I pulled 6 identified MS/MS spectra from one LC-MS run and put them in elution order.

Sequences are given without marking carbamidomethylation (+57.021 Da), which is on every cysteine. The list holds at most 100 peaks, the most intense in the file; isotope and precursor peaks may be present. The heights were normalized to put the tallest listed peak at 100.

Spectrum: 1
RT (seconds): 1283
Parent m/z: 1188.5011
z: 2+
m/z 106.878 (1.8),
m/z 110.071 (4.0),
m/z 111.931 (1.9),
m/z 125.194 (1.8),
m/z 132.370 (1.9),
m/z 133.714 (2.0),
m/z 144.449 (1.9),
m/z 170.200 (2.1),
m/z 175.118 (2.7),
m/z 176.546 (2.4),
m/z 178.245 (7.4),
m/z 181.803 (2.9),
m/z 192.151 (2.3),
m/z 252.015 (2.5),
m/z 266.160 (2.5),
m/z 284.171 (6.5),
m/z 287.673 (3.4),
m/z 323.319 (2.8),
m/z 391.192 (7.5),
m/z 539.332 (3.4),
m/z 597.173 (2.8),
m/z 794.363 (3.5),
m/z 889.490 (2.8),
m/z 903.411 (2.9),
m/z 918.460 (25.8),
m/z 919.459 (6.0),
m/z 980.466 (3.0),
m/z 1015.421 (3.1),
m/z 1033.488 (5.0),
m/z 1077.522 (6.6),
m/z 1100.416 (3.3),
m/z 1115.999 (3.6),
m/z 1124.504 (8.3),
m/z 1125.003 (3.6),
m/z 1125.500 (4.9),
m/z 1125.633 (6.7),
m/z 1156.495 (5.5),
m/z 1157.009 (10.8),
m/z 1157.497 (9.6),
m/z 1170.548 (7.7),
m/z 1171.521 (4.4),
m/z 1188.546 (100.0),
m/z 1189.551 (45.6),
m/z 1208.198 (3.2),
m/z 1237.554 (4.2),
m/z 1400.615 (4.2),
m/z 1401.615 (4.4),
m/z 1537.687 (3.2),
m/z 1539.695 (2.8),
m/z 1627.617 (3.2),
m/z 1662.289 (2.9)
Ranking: {"LM[+15.9949]NDTTM[+15.9949]HYCPGCSHGVVHK": "90%"}
Explained peaks:
284.171 → y2
539.332 → y5
980.466 → y9
1077.522 → y10
1237.554 → y11
1400.615 → y12
1537.687 → y13
266.160 → y2-H2O
1156.495 → parent-CH4SO 2+
110.071 → immonium H
1401.615 → y12 M+1

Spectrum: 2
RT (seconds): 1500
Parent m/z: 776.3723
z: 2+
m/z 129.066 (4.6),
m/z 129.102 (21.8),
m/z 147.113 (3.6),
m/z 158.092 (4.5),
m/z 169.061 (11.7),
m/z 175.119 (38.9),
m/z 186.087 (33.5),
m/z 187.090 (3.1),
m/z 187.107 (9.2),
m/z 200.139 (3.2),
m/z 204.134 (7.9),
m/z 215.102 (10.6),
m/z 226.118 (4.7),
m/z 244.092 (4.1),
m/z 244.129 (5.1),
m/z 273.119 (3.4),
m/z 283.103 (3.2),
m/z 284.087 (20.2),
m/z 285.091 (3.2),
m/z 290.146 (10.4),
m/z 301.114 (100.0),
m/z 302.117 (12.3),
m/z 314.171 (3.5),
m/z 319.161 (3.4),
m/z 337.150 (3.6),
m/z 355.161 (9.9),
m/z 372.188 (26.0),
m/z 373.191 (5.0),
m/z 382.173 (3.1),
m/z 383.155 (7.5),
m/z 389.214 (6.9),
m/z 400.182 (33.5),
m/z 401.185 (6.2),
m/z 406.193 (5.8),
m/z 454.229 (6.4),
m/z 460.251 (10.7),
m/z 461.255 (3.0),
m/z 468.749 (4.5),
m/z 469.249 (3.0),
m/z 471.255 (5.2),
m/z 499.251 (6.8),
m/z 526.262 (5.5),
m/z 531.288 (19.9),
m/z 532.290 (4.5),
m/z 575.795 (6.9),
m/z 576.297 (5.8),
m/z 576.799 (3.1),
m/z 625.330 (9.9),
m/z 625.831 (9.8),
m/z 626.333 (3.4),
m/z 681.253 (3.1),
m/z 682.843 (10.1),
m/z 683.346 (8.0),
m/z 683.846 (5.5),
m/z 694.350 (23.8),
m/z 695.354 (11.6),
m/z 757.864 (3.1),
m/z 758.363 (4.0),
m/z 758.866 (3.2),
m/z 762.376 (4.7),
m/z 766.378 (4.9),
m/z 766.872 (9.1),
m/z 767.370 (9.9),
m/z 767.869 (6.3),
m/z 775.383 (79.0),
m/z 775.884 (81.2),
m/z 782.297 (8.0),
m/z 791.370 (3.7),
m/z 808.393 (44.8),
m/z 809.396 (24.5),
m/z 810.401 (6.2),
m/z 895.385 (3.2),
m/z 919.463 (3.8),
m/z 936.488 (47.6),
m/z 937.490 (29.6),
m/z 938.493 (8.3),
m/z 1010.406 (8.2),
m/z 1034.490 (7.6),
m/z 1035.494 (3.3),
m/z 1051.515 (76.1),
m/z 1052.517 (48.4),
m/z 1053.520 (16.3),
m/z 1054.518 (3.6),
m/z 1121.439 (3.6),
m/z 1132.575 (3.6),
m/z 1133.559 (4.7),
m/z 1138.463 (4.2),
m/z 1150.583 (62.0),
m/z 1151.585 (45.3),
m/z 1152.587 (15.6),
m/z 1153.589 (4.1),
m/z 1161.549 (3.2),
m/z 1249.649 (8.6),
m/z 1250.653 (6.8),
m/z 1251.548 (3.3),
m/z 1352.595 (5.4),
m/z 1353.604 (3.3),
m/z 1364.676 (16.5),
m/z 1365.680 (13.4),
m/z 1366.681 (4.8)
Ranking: {"KATLQDITCDSDGK": "90%"}
Explained peaks:
147.113 → y1
204.134 → y2
319.161 → y3
406.193 → y4
681.253 → y6
782.297 → y7
895.385 → y8
1010.406 → y9
1138.463 → y10
1251.548 → y11
1352.595 → y12
200.139 → b2
129.102 → y1-H2O
187.107 → y2-NH3
1121.439 → y10-NH3
767.370 → parent-H2O 2+
767.869 → parent-H2O 2+ M+1
1353.604 → y12 M+1
Likely co-fragmented peptide: GQDVVDKNYAAVDR/2 at m/z 775.38, with y1 175.119, b2 186.087, y2 290.146, b3 301.114, y3 389.214, b4 400.182, y4 460.251, b5 499.251, y5 531.288, y6 694.350, y7 808.393, y8 936.488, y9 1051.515, y10 1150.583, b11 1161.549, y11 1249.649, y12 1364.676

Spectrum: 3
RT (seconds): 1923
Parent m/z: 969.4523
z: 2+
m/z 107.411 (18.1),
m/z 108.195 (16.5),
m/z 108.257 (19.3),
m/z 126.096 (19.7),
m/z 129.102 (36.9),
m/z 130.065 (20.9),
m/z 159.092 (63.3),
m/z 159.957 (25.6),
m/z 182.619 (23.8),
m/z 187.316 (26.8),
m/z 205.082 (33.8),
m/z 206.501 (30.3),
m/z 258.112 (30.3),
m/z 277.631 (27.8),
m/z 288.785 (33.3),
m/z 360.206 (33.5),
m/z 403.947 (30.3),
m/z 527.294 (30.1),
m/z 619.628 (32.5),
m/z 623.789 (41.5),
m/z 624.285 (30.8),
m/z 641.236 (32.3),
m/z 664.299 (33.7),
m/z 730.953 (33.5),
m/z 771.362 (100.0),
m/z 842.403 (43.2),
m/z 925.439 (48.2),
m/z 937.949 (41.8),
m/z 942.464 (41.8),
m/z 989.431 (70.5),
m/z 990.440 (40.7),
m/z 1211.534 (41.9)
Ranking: {"IRQEEDAM[+15.9949]KELWSTAD": "90%"}
Explained peaks:
205.082 → y2
527.294 → b4
771.362 → b6
842.403 → b7
989.431 → b8
623.789 → b10 2+
925.439 → b8-CH4SO
159.092 → immonium W
624.285 → b10 2+ M+1
990.440 → b8 M+1

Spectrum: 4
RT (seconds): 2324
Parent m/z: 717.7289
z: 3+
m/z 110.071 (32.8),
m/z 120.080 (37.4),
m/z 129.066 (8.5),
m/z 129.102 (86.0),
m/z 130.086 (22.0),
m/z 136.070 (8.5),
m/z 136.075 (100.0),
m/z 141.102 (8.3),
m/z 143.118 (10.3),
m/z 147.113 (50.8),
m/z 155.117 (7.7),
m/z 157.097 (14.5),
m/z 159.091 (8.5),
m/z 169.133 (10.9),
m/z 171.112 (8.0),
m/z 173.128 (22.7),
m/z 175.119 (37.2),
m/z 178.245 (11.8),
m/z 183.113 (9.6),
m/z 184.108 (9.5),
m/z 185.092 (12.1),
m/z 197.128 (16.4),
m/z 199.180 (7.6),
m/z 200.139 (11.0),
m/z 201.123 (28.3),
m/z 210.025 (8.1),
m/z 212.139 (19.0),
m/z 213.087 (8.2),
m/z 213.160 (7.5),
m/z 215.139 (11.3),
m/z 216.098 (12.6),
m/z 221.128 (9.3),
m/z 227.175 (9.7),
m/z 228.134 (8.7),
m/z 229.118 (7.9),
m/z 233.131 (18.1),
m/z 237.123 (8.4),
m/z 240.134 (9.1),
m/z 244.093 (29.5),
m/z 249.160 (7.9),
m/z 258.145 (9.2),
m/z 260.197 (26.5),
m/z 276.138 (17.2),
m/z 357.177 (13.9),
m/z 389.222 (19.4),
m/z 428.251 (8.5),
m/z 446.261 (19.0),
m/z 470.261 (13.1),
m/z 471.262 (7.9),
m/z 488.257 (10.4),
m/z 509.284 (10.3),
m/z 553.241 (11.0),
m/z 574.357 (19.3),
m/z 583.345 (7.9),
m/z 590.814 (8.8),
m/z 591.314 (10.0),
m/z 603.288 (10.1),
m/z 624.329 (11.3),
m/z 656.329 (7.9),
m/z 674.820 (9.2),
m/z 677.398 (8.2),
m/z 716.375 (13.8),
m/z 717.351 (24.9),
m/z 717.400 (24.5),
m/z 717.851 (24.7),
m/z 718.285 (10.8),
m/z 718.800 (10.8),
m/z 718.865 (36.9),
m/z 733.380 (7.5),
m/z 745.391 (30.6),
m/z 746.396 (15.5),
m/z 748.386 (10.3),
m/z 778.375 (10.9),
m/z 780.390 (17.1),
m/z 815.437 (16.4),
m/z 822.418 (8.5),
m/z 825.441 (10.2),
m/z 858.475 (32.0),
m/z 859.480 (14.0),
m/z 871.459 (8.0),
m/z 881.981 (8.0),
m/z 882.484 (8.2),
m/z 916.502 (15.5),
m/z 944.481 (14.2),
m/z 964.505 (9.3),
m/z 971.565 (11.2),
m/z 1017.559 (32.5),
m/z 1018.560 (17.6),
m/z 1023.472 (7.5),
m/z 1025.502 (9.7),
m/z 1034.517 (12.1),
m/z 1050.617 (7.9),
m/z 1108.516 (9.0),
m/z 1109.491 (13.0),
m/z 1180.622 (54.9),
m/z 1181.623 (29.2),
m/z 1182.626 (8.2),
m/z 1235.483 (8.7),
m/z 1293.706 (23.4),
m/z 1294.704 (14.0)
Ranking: {"M[+15.9949]KLIDQLLYTDQVKGEIK": "99%"}
Explained peaks:
147.113 → y1
260.197 → y2
446.261 → y4
574.357 → y5
916.502 → y8
1017.559 → y9
509.284 → y9 2+
1180.622 → y10
590.814 → y10 2+
1293.706 → y11
825.441 → y14 2+
276.138 → b2
389.222 → b3
745.391 → b6
858.475 → b7
971.565 → b8
881.981 → b15 2+
129.102 → y1-H2O
130.086 → y1-NH3
428.251 → y4-H2O
212.139 → b2-CH4SO
717.400 → a6
357.177 → int(IDQ)
470.261 → int(LIDQ)
136.075 → immonium Y
471.262 → int(LIDQ) M+1
591.314 → y10 2+ M+1
746.396 → b6 M+1
859.480 → b7 M+1
882.484 → b15 2+ M+1
1018.560 → y9 M+1
1181.623 → y10 M+1
1182.626 → y10 M+2
1294.704 → y11 M+1

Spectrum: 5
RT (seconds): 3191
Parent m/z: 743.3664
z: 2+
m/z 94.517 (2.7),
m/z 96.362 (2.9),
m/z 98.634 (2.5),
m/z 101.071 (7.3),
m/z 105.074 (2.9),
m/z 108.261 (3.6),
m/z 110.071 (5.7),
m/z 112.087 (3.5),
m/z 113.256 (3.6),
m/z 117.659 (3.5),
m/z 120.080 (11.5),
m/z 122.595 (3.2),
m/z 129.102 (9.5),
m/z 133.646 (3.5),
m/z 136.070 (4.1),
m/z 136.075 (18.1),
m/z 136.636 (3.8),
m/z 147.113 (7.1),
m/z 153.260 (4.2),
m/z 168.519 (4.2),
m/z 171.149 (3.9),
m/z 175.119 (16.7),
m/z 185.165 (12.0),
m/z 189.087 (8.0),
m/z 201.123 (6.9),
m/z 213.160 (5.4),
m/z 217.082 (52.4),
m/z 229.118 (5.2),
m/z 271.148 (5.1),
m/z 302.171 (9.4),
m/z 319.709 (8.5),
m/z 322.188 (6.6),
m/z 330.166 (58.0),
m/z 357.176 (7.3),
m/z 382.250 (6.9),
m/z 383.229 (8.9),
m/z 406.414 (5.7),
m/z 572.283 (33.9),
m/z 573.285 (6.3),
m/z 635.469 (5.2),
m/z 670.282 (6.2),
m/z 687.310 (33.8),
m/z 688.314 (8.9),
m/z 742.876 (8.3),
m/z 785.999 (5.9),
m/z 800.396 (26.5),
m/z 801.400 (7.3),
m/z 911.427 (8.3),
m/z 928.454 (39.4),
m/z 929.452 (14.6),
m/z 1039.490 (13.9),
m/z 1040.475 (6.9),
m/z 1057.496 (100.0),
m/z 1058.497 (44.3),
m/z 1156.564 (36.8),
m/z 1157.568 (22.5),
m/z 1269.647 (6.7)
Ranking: {"TDLVEQIDSYFR": "99%"}
Explained peaks:
175.119 → y1
322.188 → y2
572.283 → y4
687.310 → y5
800.396 → y6
928.454 → y7
1057.496 → y8
1156.564 → y9
1269.647 → y10
217.082 → b2
330.166 → b3
670.282 → y5-NH3
911.427 → y7-NH3
1039.490 → y8-H2O
1040.475 → y8-NH3
189.087 → a2
302.171 → a3
185.165 → int(LV-CO)
201.123 → int(DL-CO)
213.160 → int(LV)
229.118 → int(DL)
357.176 → int(VEQ)
101.071 → immonium Q
112.087 → immonium R-NH3
120.080 → immonium F
136.075 → immonium Y
573.285 → y4 M+1
688.314 → y5 M+1
801.400 → y6 M+1
929.452 → y7 M+1
1058.497 → y8 M+1
1157.568 → y9 M+1

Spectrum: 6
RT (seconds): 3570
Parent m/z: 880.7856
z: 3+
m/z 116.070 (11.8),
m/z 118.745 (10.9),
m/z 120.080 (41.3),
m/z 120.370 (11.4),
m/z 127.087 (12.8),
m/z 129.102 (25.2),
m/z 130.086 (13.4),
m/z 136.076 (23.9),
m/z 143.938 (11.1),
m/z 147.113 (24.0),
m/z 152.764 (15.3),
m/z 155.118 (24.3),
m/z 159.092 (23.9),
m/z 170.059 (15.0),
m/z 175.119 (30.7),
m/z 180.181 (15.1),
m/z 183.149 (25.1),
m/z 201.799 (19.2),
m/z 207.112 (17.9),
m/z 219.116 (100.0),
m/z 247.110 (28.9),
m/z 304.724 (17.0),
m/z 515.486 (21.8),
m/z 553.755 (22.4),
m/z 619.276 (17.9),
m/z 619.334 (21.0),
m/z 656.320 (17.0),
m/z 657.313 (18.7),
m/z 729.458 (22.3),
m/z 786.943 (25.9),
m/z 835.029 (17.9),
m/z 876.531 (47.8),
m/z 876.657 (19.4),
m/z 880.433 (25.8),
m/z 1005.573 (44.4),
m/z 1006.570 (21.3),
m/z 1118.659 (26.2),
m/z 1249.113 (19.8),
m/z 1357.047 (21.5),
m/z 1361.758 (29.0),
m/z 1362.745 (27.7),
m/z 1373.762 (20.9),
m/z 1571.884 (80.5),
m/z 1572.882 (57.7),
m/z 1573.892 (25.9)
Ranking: {"M[+15.9949]VWDFATTTPINEIEFILEAKR": "90%"}
Explained peaks:
175.119 → y1
729.458 → y6
876.531 → y7
1005.573 → y8
1118.659 → y9
1361.758 → y11
1571.884 → y13
247.110 → b2
219.116 → a2
120.080 → immonium F
159.092 → immonium W
1006.570 → y8 M+1
1572.882 → y13 M+1
1573.892 → y13 M+2

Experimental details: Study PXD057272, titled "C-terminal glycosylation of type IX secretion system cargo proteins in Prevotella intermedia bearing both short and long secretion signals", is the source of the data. The sample was prepared from Prevotella intermedia ATCC 25611 = DSM 20706. Experimental condition: strain: ATCC 25611; medium: brain-heart infusion and tryptic soy broth with hemin, vitamin K and cysteine; time: 24 h growth. Proteins were proteolysed with trypsin. What were the spectra measured on? Orbitrap Fusion Lumos.